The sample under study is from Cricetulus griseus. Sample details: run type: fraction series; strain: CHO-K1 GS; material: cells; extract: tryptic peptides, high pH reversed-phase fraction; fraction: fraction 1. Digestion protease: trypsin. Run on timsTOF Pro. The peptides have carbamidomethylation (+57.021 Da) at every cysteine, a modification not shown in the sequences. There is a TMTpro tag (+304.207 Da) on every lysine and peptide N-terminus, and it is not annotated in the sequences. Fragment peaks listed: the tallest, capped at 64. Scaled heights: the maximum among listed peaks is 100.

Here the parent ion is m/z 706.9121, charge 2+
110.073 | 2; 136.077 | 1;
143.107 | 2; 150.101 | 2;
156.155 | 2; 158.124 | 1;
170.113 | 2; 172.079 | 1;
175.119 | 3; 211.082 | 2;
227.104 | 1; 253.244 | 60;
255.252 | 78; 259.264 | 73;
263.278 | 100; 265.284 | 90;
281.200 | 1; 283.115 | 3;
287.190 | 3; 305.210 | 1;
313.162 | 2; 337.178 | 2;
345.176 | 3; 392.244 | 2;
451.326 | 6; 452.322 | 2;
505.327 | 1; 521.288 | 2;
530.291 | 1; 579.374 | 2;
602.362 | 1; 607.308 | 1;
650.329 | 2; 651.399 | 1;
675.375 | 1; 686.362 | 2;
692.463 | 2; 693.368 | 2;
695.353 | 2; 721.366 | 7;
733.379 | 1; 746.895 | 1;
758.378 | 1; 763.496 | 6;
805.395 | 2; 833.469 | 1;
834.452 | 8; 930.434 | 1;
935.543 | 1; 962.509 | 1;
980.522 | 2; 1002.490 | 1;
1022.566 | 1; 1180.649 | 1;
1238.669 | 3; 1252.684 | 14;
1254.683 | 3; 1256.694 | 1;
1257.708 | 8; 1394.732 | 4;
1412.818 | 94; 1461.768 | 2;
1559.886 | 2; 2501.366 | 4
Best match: SEEALQK
Assignment confidence: highly likely
Formula: C49[13C]14H107N11[15N]4O20 | Calculated mass: 1411.8168 Da | Intensity explained: 20% | Backbone bonds with an ion: 6 of 6 | Precursor neutral mass: 1411.810 Da | Termini: one end was not made by the enzyme | Order not fixed by the main ion series: none
Fragment ions:
  392.24 b1
  521.29 b2
  579.37 y2
  650.33 b3
  692.46 y3
  693.37 a4
  721.37 b4
  763.50 y4
  834.45 b5
  962.51 b6
  1412.82 parent